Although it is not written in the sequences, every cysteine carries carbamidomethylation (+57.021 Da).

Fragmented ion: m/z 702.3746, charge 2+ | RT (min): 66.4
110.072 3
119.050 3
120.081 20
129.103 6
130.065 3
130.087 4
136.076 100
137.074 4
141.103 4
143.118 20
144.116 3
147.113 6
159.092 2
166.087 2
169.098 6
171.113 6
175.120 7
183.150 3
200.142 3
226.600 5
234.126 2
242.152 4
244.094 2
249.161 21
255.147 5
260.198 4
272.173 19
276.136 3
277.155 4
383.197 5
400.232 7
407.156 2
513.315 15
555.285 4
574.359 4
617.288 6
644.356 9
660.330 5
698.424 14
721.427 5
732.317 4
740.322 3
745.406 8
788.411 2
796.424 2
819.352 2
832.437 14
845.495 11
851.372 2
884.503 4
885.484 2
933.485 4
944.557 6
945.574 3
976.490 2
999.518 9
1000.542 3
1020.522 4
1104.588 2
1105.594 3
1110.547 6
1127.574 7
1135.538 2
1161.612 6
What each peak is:
- 120.081: immonium F
- 129.103: y1-H2O
- 130.087: y1-NH3
- 136.076: immonium Y
- 147.113: y1
- 242.152: int LQ
- 244.094: int QD
- 249.161: a2
- 260.198: y2
- 277.155: b2
- 407.156: int QDY
- 555.285: y9-H2O 2+
- 574.359: y5
- 721.427: y6
- 999.518: y8
- 1110.547: y9-NH3
- 1127.574: y9
Best match: YLQDYFSNILK
Confidence in the match: very likely, 90%
Not ruled out: none close
Mass error: +15.2 ppm
Share of listed intensity explained: 45%
Cleavages seen: 6 of 10
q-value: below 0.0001

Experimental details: This one is from Arabidopsis thaliana. Sample details: strain: Col-0; genotype: wild type; treatment: 15N metabolic labelling. Cleaved with trypsin. Instrument used: Orbitrap Exploris 240. Fragmentation used: HCD.